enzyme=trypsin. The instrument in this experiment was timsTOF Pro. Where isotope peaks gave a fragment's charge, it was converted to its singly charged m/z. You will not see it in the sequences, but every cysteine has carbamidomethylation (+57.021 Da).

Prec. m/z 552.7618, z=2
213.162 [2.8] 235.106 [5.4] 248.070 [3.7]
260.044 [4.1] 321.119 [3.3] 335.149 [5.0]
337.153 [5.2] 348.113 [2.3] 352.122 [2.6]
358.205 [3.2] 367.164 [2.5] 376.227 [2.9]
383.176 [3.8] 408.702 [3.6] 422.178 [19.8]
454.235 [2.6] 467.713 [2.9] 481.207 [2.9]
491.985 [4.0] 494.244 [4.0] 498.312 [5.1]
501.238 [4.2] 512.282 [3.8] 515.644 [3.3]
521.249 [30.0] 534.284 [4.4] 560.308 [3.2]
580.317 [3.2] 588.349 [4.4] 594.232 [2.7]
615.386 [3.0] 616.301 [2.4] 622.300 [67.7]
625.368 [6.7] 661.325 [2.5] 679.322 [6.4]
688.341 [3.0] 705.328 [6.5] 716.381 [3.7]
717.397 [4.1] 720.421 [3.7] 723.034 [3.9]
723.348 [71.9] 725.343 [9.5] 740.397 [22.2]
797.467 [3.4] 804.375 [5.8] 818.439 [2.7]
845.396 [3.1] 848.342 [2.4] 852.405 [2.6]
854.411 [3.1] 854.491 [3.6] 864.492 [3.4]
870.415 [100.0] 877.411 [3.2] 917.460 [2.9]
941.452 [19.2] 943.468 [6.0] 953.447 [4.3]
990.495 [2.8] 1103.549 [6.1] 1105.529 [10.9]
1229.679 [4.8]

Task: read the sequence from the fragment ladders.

For the precursor at m/z 552.7618 in charge state 2+, the neutral mass is 1103.509 Da.

y series, C-terminal end first, starting from the mass of water plus a proton (19.018):
y2 335.149: +316.131 = a gap (could be C(+57.02) + R, in either order)
y3 422.178: +87.029 = S
y4 521.249: +99.071 = V
y5 622.300: +101.051 = T
y6 723.348: +101.048 = T
y7 870.415: +147.067 = F
y8 941.452: +71.037 = A
Spacing between the final y ion and MH+: 163.06 = Y

Partial sequence: YAFTTVS<316.131>.

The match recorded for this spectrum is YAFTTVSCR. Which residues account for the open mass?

The gap of 316.131 is C(+57.02)R, calculated 316.132.
The whole peptide comes to 1103.507 Da, against 1103.509 measured.

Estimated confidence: 99%
Peak annotations: 335.149: y2, 422.178: y3, 521.249: y4, 622.300: y5, 723.348: y6, 870.415: y7, 941.452: y8, 235.106: b2, 705.328: y6-H2O, 852.405: y7-H2O, 248.070: internal SC